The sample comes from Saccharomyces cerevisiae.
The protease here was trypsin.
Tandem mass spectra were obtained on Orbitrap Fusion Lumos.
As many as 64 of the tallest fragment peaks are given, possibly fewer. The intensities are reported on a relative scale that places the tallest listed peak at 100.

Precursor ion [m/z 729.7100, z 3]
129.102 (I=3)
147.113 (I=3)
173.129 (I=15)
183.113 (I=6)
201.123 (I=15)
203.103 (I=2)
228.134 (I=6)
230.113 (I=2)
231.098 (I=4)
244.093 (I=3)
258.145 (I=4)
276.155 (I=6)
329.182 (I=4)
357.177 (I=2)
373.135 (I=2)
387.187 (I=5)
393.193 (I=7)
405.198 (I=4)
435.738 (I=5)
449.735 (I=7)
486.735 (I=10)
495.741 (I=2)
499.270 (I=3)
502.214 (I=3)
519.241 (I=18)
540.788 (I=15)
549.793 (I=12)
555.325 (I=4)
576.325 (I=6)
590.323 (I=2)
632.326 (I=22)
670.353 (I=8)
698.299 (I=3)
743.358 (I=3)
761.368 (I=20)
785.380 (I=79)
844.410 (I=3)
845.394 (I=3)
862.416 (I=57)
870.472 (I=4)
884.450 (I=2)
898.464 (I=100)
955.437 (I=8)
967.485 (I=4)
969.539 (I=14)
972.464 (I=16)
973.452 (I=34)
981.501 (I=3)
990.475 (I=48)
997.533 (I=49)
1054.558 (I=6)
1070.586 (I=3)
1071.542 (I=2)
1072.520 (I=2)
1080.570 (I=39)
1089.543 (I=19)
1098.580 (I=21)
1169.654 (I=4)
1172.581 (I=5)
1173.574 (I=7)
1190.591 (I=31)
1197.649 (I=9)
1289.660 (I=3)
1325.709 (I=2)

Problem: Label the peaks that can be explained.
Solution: y(1)-18 = 129.102; y(1) = 147.113; int VT-28 = 173.129; int VT-18 = 183.113; int VT = 201.123; y(3)(2+) = 203.103; int VQ = 228.134; int QT = 230.113; int TE = 231.098; int NE = 244.093; y(2)-18 = 258.145; y(2) = 276.155; int TVQ = 329.182; int ELN = 357.177; int NEE = 373.135; y(3)-18 = 387.187; b(7)(2+) = 393.193; y(3) = 405.198; b(8)(2+) = 449.735; y(8)-18(2+) = 486.735; y(8)(2+) = 495.741; b(9)(2+) = 499.270; y(4)-17 = 502.214; y(4) = 519.241; b(10)-18(2+) = 540.788; b(10)(2+) = 549.793; b(5) = 555.325; b(11)-18(2+) = 590.323; y(5) = 632.326; b(6) = 670.353; y(6)-18 = 743.358; y(6) = 761.368; b(7) = 785.380; y(7)-18 = 844.410; y(7)-17 = 845.394; y(7) = 862.416; a(8) = 870.472; b(8) = 898.464; a(9) = 969.539; y(8)-18 = 972.464; y(8)-17 = 973.452; y(8) = 990.475; b(9) = 997.533; a(10) = 1070.586; y(9)-18 = 1071.542; y(9)-17 = 1072.520; b(10)-18 = 1080.570; y(9) = 1089.543; b(10) = 1098.580; a(11) = 1169.654; y(10)-18 = 1172.581; y(10)-17 = 1173.574; y(10) = 1190.591; b(11) = 1197.649; y(11) = 1289.660; b(12) = 1325.709

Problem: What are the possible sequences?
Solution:
1. IRGVEDDLVTVQTELNEEK (near certain)

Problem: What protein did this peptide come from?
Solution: Structural maintenance of chromosomes protein 2 (SMC2, P38989), residues 863 to 881.